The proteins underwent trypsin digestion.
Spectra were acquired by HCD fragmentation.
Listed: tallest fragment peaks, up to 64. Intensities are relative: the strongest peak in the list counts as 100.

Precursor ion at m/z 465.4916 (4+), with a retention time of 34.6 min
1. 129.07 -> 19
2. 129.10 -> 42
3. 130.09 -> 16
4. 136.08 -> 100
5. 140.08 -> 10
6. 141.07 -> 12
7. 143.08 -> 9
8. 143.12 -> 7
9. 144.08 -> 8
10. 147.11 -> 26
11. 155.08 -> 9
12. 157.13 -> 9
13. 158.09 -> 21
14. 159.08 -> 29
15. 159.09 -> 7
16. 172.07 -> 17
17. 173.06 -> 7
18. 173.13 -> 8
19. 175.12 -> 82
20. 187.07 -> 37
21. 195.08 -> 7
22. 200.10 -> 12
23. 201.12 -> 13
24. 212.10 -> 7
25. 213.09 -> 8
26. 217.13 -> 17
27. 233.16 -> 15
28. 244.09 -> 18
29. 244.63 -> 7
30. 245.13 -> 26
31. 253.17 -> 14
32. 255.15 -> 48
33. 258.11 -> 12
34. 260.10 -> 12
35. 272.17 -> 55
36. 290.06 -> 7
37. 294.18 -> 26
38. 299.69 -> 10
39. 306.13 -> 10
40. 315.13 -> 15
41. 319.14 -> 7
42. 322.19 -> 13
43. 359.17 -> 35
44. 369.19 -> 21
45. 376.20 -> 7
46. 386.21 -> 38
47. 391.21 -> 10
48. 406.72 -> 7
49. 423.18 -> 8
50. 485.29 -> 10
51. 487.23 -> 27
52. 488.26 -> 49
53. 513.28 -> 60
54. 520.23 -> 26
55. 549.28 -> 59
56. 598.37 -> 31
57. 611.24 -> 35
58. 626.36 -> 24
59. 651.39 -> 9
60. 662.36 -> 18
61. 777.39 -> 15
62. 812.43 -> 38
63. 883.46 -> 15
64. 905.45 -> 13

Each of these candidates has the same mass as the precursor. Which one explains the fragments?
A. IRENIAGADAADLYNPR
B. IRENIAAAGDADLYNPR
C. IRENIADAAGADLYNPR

C, sequence IRENIADAAGADLYNPR. Matches among the b and y ions: 8 for A, 8 for B and 12 for C.

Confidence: 0.99
Ions assigned: 175.12: y1, 272.17: y2, 386.21: y3, 549.28: y4, 662.36: y5, 777.39: y6, 905.45: y8, 513.28: b4, 626.36: b5, 812.43: b7, 406.72: b7++, 883.46: b8, 158.09: y1-NH3, 255.15: y2-NH3, 369.19: y3-NH3, 253.17: b2-NH3, 485.29: a4, 598.37: a5, 129.07: int AG, 143.08: int AA, 159.08: int AD-CO, 187.07: int AD, 200.10: int AAG, 212.10: int NP, 244.09: int EN, 258.11: int ADA, 315.13: int DAAG, 136.08: Imm-Y